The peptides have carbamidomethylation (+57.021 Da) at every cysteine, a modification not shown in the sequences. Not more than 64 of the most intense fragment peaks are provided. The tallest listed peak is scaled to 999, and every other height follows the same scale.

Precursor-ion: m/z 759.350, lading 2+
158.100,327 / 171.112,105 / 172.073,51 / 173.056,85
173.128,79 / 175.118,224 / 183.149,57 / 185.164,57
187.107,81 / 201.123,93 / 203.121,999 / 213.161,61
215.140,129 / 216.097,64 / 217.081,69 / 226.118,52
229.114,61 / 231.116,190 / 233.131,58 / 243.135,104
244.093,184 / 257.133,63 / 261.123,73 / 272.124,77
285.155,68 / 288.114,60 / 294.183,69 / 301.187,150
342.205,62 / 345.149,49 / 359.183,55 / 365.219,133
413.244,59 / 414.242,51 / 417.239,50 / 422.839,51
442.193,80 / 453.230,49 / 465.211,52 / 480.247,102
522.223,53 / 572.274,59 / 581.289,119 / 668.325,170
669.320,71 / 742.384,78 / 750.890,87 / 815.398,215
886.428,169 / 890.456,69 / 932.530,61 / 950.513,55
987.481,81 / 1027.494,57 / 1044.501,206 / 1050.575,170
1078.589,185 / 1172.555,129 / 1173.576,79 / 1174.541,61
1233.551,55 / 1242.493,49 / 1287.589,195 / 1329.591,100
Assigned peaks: 294.183 -> y2; 365.219 -> y3; 480.247 -> y4; 581.289 -> y5; 668.325 -> y6; 815.398 -> y7; 886.428 -> y8; 987.481 -> y9; 1044.501 -> y10; 1172.555 -> y12; 1287.589 -> y13; 231.116 -> b2; 203.121 -> a2; 173.056 -> DG internal; 217.081 -> TD internal; 244.093 -> DGA internal; 272.124 -> VDG internal
Proposed peptide: MVDGAGTAFSTDAFK
Confidence: near certain, 99%
Elemental formula: C66H100N16O23S; Backbone bonds with an ion: 11 of 14; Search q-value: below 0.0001; From protein: DUF2059 domain-containing protein (Rmet_0714, Q1LQH6); Precursor neutral mass: 1516.685 Da; Order taken from the database: M1-V2, G4-A5, F14-K15

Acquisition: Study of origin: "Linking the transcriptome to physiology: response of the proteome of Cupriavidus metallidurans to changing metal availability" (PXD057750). Origin (species): Cupriavidus metallidurans CH34. Sample details: medium: Tris-buffered mineral salt medium with sodium gluconate. Digestion protease: trypsin. Note that the data were acquired on Orbitrap Exploris 480 with HCD fragmentation.